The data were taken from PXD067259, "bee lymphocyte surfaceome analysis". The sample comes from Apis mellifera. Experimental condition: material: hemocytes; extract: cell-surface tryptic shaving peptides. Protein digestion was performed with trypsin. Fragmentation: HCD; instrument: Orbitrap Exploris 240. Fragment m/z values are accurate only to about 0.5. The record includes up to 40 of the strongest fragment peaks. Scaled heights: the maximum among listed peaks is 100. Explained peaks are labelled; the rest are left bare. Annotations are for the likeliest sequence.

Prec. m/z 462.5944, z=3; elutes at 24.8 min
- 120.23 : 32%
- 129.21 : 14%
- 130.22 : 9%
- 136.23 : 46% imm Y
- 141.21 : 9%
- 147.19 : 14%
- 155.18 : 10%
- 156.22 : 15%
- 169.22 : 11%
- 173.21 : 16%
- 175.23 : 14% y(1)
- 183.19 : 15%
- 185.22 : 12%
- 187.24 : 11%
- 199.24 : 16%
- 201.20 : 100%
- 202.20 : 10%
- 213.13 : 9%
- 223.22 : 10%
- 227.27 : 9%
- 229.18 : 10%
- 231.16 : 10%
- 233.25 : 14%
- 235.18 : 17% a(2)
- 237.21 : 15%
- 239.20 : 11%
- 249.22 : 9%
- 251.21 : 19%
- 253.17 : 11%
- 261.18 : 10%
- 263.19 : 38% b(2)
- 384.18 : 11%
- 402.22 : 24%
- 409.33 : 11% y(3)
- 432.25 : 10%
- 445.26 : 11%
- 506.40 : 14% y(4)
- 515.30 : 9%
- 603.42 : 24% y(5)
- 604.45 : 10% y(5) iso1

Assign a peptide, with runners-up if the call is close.
VYGPPVGLPPPHR [99%]